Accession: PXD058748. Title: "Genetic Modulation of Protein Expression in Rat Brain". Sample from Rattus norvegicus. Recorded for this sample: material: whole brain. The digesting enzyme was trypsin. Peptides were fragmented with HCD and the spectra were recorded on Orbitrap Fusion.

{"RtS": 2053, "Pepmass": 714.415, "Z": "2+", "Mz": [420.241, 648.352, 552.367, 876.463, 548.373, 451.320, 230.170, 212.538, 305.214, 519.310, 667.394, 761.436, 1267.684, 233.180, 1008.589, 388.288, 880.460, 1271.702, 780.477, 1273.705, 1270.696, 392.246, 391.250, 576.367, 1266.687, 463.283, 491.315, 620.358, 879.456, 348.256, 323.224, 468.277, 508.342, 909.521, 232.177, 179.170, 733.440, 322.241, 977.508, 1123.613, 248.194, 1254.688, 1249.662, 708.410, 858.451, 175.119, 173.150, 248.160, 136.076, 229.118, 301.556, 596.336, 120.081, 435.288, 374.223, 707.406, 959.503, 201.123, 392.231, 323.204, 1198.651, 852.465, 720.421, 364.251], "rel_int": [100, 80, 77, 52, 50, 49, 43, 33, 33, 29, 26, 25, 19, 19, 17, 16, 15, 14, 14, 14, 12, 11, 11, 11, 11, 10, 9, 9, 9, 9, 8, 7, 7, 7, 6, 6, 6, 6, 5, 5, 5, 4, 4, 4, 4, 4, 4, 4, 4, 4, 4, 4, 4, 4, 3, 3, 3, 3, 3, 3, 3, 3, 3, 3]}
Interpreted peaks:
451.320 y1 +K(tmtpro)
552.367 y2 +T
667.394 y3 +D
780.477 y4 +I
909.521 y5 +E
1008.589 y6 +V
420.241 b1 +(tmtpro)-D
519.310 b2 +V
648.352 b3 +E
761.436 b4 +I
876.463 b5 +D
977.508 b6 +T
858.451 b5-H2O
959.503 b6-H2O
392.246 a1
491.315 a2
620.358 a3
733.440 a4
201.123 int. VE-CO
229.118 int. VE
305.214 whole tag
Candidate peptides:
* (tmtpro)-DVEIDTK(tmtpro) (prob. 0.99)
Mods: a TMTpro tag on the N-terminus and a TMTpro tag on K7
Intensity explained: 58%
Backbone bonds with an ion: 6 of 6
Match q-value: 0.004
Protein: General transcription factor 3C polypeptide 1 (Gtf3c1, Q63505)
Protein positions: 1817-1823
Species: Rattus norvegicus
Measured neutral mass: 1426.815 Da
Residues whose order the peaks leave open: none